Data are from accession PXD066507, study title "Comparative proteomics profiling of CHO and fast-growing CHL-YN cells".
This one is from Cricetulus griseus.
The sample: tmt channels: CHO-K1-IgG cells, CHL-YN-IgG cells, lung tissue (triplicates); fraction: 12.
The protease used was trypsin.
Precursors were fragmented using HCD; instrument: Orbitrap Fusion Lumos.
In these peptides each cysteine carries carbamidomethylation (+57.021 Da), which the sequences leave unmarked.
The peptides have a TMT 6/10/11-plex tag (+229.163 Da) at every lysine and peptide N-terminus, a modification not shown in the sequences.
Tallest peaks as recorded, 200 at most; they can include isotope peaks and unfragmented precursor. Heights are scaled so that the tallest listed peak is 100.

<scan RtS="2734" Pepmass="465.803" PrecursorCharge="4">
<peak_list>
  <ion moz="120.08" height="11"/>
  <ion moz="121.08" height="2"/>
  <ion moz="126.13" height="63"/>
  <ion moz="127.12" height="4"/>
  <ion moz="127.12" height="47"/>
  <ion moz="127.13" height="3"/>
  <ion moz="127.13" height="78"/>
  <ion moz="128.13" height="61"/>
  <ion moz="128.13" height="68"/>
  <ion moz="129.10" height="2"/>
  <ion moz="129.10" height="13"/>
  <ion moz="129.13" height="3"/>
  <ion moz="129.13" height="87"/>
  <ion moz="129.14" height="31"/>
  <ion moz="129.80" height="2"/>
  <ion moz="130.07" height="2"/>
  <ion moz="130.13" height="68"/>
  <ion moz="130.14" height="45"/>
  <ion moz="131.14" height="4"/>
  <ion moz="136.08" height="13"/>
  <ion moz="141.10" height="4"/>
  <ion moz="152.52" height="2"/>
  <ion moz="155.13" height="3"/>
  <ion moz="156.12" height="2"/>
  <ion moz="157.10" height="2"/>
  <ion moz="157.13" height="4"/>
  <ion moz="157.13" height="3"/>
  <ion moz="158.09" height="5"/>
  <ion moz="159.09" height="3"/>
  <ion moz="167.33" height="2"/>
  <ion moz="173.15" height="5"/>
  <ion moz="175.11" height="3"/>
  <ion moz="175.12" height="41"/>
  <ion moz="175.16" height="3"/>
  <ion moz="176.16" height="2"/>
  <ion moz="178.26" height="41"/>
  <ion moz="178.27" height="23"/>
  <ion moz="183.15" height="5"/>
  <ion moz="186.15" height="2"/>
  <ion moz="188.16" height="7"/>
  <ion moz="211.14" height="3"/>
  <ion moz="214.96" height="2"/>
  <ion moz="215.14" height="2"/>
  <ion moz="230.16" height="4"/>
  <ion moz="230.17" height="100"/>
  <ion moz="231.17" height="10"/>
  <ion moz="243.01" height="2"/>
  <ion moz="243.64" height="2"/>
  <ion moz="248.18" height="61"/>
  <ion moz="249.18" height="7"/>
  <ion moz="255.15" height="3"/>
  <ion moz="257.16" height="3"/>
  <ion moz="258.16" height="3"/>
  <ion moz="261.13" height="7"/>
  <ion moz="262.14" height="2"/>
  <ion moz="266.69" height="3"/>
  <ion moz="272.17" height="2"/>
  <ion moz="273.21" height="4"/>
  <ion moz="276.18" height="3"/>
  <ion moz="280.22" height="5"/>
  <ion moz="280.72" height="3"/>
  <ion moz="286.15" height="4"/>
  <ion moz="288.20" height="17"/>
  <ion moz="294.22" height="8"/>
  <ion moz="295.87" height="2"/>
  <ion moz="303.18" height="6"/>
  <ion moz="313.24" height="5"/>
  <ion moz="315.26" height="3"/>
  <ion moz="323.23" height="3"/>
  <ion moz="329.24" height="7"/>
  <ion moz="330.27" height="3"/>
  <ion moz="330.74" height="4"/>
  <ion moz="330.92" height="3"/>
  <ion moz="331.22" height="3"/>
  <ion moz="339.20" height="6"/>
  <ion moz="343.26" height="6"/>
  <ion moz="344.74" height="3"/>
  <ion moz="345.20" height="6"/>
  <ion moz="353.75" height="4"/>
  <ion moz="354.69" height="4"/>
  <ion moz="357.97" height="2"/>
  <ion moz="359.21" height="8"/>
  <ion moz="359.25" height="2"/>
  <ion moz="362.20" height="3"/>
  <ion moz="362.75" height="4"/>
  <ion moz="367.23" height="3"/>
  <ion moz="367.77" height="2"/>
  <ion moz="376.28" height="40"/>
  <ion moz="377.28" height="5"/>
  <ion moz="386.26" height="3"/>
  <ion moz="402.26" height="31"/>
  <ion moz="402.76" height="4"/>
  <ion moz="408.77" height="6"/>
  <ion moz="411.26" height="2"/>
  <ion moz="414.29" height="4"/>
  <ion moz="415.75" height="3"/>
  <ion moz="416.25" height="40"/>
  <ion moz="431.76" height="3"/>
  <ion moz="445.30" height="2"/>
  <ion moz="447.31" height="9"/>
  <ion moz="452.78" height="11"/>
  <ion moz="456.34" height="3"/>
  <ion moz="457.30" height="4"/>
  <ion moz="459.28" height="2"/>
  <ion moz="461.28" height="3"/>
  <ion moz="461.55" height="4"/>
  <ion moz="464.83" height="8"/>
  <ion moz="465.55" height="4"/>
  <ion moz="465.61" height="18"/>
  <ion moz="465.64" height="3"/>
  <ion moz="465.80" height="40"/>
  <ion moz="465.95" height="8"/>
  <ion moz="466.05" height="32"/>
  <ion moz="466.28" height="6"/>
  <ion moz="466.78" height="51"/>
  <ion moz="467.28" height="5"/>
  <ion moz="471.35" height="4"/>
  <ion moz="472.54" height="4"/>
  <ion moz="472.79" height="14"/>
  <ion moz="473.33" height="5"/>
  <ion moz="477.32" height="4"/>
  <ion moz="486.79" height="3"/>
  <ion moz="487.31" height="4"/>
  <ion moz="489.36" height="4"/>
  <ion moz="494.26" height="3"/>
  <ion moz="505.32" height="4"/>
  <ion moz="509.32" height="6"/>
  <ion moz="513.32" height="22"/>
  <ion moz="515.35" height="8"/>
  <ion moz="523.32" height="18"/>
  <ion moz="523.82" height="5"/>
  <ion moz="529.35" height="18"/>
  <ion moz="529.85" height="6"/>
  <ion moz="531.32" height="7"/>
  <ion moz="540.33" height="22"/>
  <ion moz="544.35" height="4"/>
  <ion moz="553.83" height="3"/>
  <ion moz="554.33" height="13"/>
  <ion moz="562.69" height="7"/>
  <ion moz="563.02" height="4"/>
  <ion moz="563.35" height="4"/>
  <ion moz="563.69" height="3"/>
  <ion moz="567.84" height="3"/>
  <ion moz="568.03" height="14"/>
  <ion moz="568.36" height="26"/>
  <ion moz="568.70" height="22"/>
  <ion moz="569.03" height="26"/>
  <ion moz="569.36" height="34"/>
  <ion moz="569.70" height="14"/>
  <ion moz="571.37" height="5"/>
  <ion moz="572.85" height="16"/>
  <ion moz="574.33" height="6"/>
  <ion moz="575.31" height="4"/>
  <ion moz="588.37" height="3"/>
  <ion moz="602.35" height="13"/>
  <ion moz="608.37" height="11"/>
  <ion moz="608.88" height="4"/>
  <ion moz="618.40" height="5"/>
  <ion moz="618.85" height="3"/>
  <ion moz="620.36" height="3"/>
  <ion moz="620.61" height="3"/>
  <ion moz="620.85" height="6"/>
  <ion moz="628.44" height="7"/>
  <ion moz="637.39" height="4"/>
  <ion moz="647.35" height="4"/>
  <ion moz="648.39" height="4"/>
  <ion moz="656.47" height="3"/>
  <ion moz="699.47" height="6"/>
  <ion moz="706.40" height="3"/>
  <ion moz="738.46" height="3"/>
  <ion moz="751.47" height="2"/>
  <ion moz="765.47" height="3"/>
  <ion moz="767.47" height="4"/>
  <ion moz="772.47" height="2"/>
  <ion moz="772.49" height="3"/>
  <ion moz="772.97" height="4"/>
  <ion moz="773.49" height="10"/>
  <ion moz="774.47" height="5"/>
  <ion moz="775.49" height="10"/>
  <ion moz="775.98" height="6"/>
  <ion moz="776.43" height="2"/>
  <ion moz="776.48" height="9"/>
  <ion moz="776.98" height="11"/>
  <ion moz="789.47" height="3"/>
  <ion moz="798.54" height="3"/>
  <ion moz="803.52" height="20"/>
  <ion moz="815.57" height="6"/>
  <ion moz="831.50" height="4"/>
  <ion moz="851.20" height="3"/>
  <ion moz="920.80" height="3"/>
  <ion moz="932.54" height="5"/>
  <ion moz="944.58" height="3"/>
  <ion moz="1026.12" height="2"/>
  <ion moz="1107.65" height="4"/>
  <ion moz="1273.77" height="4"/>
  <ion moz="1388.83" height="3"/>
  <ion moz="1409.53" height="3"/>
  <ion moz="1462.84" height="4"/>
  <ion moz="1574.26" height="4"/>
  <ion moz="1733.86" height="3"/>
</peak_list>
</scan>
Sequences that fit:
1. KTDEIVALKR, probability 0.99
Modifications: only the fixed ones; Monoisotopic mass: 1859.1813 Da; Explained intensity: 47%; Bonds covered: 9 of 9; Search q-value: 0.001; Measured neutral mass: 1859.183 Da; Order not fixed by the main ion series: none
Annotated peaks: 126.13 (tag reporter) | 127.12 (tag reporter) | 127.12 (tag reporter) | 127.13 (tag reporter) | 127.13 (tag reporter) | 128.13 (tag reporter) | 128.13 (tag reporter) | 129.13 (tag reporter) | 129.13 (tag reporter) | 129.14 (tag reporter) | 130.13 (tag reporter) | 130.14 (tag reporter) | 131.14 (tag reporter) | 158.09 (y1-NH3) | 175.12 (y1) | 230.17 (whole tag) | 231.17 (whole tag M+1) | 266.69 (y2^2) | 294.22 (b1^2) | 323.23 (y3^2) | 344.74 (b2^2) | 402.26 (b3^2) | 402.76 (b3^2 M+1) | 461.55 (parent-NH3^4) | 465.80 (parent^4) | 466.05 (parent^4 M+1) | 515.35 (y2-NH3) | 523.32 (b5^2) | 523.82 (b5^2 M+1) | 529.35 (y7^2) | 529.85 (y7^2 M+1) | 572.85 (b6^2) | 608.37 (b7^2) | 608.88 (b7^2 M+1) | 628.44 (y3-NH3) | 637.39 (y9^2) | 699.47 (y4-NH3) | 798.54 (y5-NH3) | 815.57 (y5) | 932.54 (b4) | 1273.77 (y9)